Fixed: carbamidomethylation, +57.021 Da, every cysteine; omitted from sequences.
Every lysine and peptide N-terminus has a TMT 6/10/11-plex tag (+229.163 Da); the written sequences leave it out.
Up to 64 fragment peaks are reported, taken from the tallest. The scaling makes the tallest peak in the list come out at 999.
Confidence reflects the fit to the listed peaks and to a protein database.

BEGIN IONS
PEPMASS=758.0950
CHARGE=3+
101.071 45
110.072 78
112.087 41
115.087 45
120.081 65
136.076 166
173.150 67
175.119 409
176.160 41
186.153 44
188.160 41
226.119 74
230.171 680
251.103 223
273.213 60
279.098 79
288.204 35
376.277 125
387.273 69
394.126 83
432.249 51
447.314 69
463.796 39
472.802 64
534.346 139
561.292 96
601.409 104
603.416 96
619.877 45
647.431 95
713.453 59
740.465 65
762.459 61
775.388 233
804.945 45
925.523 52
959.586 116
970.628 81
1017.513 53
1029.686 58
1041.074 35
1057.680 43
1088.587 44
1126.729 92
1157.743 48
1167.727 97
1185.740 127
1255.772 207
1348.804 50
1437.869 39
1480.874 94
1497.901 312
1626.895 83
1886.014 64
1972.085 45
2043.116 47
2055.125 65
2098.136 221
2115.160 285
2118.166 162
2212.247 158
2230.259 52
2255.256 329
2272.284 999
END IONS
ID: AMEVDIEERPKELVR, 99%
Mods: only the fixed ones | Formula: C93[13C]8H172N24[15N]2O30S | Calculated monoisotopic mass: 2271.2662 Da | Precursor error: -1.4 ppm | Backbone bonds with an ion: 9 of 14 | From protein: Nucleolar protein 16 (NOP16, Q9Y3C1) | Taxon: Homo sapiens | Order not fixed by the main ion series: V4-D5, I6-E7, P10-E12, L13-V14
Assignments: 175.119 [y1], 387.273 [y3], 970.628 [y6], 1126.729 [y7], 1255.772 [y8], 1497.901 [y10], 1972.085 [y14], 432.249 [b2], 561.292 [b3], 775.388 [b5], 1017.513 [b7], 1886.014 [b12], 619.877 [y8-NH3(2+)], 1480.874 [y10-NH3], 1041.074 [b14-NH3(2+)], 273.213 [a1], 2272.284 [prec], 740.465 [internal-ERPK], 112.087 [immonium R-NH3], 230.171 [cleaved tag]

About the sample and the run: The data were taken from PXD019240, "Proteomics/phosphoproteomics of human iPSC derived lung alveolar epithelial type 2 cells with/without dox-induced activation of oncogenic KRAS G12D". Sample organism: Homo sapiens. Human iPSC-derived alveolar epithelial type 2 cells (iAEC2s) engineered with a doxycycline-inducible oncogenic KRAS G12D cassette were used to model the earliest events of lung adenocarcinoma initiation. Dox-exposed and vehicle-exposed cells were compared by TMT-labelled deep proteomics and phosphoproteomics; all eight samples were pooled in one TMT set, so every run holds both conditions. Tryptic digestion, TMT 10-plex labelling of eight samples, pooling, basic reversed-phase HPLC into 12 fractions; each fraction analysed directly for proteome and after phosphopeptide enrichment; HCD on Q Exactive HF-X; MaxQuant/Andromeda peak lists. Experimental condition: strain: iPSC line with NKX2-1 GFP and SFTPC tdTomato reporters; material: iPSC-derived alveolar epithelial type 2 cells; genotype: doxycycline-inducible KRAS G12D in AAVS1; extract: whole proteome; tmt mix: doxycycline vs vehicle. Proteins were proteolysed with trypsin. Mass spectrometer: Q Exactive HF-X. The software merged each recognised isotope cluster into one peak at charge 1.